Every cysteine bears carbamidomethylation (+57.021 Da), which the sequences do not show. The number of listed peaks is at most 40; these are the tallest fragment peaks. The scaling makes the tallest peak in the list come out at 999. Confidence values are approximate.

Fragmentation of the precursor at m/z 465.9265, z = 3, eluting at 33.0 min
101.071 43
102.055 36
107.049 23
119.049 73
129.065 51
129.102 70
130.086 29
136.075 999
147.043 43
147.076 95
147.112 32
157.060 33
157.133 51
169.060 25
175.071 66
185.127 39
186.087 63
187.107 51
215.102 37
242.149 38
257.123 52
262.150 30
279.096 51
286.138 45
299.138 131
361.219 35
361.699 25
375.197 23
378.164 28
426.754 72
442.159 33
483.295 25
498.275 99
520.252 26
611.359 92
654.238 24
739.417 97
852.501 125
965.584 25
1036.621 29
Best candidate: no peptide assigned
Observed mass: 1394.758 Da

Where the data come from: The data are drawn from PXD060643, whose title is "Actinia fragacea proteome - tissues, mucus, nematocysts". Sample: Actinia fragacea. Digestion protease: trypsin. The spectra come from Q Exactive HF, and fragmentation was by HCD.